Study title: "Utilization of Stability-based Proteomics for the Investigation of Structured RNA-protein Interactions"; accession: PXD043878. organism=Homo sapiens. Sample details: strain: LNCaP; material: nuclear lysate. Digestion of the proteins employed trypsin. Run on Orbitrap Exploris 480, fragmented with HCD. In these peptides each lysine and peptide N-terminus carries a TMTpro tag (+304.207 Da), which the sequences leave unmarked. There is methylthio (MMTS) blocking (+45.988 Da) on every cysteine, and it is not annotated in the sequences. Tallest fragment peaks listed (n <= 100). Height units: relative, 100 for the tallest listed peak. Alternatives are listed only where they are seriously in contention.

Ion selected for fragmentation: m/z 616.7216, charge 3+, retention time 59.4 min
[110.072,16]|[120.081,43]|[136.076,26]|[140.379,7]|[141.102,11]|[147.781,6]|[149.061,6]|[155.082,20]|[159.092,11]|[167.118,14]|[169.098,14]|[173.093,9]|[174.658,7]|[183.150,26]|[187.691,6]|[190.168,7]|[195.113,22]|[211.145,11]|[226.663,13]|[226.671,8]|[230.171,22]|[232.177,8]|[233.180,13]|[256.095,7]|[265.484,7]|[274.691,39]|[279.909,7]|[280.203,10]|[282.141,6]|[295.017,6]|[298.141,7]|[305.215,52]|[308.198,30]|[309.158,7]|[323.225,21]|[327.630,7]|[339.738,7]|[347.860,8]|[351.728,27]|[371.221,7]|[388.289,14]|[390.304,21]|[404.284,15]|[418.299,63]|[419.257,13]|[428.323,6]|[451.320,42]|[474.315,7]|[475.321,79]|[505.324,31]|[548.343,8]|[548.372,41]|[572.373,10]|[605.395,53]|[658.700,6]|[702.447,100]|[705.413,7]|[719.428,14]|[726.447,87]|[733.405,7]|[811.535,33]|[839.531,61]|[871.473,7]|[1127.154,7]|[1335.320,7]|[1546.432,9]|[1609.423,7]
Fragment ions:
155.082 → internal-GP
167.118 → internal-PP-CO
183.150 → internal-LP-CO
195.113 → internal-PP
211.145 → internal-LP
274.691 → y2²⁺
305.215 → intact tag
308.198 → internal-LPP
309.158 → internal-GPPG
351.728 → y4²⁺
390.304 → a1
418.299 → b1
451.320 → y1
475.321 → b2
505.324 → y7²⁺
548.372 → y2
572.373 → b3
605.395 → y3
702.447 → y4
726.447 → b5
811.535 → a6
839.531 → b6
Best candidate: LGPPGLPPLPGPK
Conf.: 0.99
PTMs: only the fixed ones; Molecular formula: C76[13C]14H148N16[15N]4O20; Calculated monoisotopic mass: 1847.1530 Da; Bond coverage: 9 of 12; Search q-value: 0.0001; Protein: Isoform 5 of Splicing factor 1 (SF1, Q15637-5); Species: Homo sapiens; Precursor neutral mass: 1847.143 Da; Order not shown by the fragments: P4-G5, P7-L9